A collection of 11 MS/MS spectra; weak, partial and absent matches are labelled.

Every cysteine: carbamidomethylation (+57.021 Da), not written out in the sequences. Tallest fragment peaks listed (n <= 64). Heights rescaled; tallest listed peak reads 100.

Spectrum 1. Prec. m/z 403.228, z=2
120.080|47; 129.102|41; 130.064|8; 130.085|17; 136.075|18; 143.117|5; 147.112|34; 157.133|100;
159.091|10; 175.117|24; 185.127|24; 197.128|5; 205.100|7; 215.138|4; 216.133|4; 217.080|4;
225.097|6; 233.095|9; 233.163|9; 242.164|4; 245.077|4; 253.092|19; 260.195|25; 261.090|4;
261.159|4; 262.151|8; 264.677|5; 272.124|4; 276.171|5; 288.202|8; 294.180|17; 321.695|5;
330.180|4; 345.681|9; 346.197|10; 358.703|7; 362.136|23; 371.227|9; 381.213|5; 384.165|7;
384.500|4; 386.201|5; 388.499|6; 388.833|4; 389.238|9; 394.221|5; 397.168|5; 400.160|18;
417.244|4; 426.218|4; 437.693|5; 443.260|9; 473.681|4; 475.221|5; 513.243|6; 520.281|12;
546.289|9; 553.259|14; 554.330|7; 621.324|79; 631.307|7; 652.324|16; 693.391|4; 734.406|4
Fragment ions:
147.112,y1
260.195,y2
389.238,y3
520.281,y4
621.324,y5
734.406,y6
185.127,b2
129.102,y1-H2O
130.085,y1-NH3
371.227,y3-H2O
358.703,y6-H2O^2+
157.133,a2
394.221,p-H2O^2+
197.128,LT-H2O internal
205.100,TM-CO internal
215.138,LT internal
233.095,TM internal
261.090,ME internal
362.136,TME internal
475.221,LTME internal
Proposed peptides: {"ALTMELK": 0.95}

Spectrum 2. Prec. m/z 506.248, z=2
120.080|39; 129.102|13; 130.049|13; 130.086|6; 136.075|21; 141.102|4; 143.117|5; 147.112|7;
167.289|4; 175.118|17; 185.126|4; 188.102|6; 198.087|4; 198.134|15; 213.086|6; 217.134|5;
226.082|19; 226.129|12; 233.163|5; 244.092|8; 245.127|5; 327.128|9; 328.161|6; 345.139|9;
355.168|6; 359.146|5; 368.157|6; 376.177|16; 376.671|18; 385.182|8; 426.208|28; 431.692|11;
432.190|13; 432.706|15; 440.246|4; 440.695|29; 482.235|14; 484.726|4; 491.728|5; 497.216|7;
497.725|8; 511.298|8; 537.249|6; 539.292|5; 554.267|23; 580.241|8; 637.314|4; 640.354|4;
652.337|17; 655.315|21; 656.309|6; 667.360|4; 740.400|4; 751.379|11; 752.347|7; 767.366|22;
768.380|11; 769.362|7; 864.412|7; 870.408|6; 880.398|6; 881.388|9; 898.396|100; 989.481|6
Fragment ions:
175.118,y1
482.235,y4
652.337,y6
767.366,y7
864.412,y8
432.706,y8^2+
245.127,b2
217.134,a2
497.725,p-NH3^2+
120.080,immonium F
136.075,immonium Y
Proposed peptides: {"FPDGIYGSR": 0.80}

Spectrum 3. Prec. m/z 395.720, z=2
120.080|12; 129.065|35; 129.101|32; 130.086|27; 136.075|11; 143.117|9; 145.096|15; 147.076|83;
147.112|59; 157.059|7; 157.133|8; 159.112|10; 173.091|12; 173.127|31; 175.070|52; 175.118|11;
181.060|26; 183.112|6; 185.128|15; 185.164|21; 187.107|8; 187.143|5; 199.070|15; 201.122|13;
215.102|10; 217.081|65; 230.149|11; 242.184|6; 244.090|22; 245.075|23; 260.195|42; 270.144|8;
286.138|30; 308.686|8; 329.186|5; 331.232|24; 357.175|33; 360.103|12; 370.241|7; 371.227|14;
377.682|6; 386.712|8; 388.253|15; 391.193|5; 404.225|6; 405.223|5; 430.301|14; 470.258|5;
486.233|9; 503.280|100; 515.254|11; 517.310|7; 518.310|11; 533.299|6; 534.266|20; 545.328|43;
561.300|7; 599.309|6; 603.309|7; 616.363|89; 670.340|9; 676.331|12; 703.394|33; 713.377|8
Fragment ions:
147.112,y1
260.195,y2
388.253,y3
503.280,y4
616.363,y5
308.686,y5^2+
703.394,y6
175.070,b2
129.101,y1-H2O
130.086,y1-NH3
242.184,y2-H2O
370.241,y3-H2O
371.227,y3-NH3
157.059,b2-H2O
270.144,b3-H2O
147.076,a2
386.712,p-H2O^2+
173.127,SI-CO internal
183.112,SI-H2O internal
201.122,SI internal
244.090,DQ internal
357.175,IDQ internal
470.258,IDQI internal
Proposed peptides: {"SSIDQIK": 0.98}

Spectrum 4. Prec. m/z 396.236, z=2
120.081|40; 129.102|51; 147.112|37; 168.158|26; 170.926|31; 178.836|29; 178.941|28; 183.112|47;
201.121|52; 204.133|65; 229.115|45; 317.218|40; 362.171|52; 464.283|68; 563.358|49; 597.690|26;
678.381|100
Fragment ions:
147.112,y1
204.133,y2
317.218,y3
464.283,y4
563.358,y5
678.381,y6
229.115,b2
129.102,y1-H2O
201.121,a2
362.171,DVF internal
120.081,immonium F
Proposed peptides: {"LDVFIGK": 0.99}

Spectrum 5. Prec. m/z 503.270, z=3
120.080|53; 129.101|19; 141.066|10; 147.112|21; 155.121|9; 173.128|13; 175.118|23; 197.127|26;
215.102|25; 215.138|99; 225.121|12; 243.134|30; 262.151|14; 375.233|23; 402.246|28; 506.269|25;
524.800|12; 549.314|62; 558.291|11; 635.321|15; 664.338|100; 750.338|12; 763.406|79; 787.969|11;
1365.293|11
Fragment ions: none made
Proposed peptides: unknown

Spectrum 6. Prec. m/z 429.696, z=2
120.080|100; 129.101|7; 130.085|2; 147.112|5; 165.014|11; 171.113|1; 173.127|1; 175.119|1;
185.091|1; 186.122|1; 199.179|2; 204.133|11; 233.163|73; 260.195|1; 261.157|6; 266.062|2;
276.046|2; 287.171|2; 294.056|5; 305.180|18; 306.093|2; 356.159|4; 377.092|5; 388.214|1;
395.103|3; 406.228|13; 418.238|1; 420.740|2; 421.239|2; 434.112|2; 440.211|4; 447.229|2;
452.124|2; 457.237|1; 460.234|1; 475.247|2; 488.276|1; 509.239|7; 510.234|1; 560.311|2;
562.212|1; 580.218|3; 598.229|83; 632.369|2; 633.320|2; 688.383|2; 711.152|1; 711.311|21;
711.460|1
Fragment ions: none made
Proposed peptides: no peptide assigned

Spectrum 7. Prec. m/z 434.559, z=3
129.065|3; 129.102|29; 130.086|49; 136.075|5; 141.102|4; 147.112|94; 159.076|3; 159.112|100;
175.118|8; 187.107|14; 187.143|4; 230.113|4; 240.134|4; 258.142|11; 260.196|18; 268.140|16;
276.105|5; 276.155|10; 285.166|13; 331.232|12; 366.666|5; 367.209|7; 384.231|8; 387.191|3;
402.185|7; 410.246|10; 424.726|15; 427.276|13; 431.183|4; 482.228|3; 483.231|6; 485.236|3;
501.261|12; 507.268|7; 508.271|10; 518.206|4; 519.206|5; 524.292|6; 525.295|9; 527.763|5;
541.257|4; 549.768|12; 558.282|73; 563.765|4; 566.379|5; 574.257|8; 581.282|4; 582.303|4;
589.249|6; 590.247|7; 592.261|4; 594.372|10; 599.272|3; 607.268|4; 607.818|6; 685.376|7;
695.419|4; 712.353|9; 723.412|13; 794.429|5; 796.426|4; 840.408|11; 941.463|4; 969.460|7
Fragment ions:
147.112,y1
276.155,y2
501.261,y8^2+
558.282,y9^2+
607.818,y10^2+
187.107,b2
129.102,y1-H2O
130.086,y1-NH3
258.142,y2-H2O
549.768,y9-NH3^2+
599.272,b5-H2O
159.112,a2
431.183,NCR internal
Proposed peptides: {"SVNCRPALQEK": 0.95}

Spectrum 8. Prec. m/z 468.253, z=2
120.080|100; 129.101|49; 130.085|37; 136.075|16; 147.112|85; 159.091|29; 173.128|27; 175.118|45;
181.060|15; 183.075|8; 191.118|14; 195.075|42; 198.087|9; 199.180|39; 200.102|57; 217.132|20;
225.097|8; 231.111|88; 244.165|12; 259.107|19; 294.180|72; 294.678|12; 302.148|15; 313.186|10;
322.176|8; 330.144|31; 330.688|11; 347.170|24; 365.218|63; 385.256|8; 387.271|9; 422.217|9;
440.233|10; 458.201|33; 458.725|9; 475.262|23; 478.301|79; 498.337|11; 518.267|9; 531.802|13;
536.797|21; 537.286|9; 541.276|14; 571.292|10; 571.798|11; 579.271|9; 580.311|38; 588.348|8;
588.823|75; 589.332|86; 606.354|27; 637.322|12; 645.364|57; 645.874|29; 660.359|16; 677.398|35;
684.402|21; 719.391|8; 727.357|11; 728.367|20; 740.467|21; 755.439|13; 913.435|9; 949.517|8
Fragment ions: none made
Proposed peptides: none found

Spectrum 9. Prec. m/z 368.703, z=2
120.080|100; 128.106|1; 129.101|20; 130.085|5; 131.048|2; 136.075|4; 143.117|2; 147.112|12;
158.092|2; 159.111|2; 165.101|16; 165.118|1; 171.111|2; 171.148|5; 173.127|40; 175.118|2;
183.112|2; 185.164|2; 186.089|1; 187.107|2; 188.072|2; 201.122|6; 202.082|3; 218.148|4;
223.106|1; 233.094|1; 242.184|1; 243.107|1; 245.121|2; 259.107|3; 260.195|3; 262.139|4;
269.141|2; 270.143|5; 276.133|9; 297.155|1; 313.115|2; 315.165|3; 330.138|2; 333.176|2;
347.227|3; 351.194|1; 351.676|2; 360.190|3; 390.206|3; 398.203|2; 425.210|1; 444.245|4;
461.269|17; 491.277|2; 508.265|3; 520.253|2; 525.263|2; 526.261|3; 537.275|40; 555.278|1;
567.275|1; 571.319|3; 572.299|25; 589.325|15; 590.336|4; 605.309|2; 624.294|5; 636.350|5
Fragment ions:
147.112,y1
260.195,y2
347.227,y3
461.269,y4
589.325,y6
276.133,b3
129.101,y1-H2O
130.085,y1-NH3
242.184,y2-H2O
444.245,y4-NH3
571.319,y6-H2O
572.299,y6-NH3
360.190,p-NH3^2+
173.127,SL-CO internal
183.112,SL-H2O internal
201.122,SL internal
202.082,NS internal
243.107,AGN internal
297.155,NSL-H2O internal
315.165,NSL internal
330.138,AGNS internal
120.080,immonium F
Proposed peptides: {"FAGNSLK": 0.80}

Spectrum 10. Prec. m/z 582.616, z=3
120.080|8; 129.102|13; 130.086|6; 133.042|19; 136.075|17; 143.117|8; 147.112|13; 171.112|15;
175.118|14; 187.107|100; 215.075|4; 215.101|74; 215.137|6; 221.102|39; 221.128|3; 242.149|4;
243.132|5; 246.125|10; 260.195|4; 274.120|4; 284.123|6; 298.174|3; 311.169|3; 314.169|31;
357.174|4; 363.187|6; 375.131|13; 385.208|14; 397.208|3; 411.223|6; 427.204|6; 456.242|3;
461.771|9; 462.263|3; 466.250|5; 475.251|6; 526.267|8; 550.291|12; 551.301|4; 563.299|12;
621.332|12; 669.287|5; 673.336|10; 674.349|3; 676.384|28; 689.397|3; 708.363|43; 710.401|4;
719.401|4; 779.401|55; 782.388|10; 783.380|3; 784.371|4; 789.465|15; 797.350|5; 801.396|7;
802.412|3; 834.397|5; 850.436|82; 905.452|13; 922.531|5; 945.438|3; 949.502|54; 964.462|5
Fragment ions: none made
Proposed peptides: no peptide assigned

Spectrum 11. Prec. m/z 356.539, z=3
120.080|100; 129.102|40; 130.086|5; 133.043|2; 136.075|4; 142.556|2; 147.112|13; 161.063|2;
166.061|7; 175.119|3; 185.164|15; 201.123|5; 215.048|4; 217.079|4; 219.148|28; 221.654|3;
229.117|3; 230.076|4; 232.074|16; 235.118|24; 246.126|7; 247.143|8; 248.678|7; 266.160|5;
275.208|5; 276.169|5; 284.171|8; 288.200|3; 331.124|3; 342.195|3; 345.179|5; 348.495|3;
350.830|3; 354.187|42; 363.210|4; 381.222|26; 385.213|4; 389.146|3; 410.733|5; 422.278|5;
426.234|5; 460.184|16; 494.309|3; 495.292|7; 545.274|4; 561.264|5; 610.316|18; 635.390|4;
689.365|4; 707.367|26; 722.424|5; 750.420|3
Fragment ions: none made
Proposed peptides: no confident match

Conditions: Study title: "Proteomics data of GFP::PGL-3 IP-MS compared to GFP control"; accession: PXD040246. Organism: Caenorhabditis elegans. Immunoprecipitation-mass spectrometry was used to identify protein components of PGL granules in heat-stressed Caenorhabditis elegans embryos. GFP::PGL-3 was pulled down with GFP-Trap beads from extracts of embryos grown at 26 °C and compared with a GFP-only control pull-down. The proteins underwent trypsin digestion. MS instrument: Orbitrap Exploris 480 | fragmentation: HCD.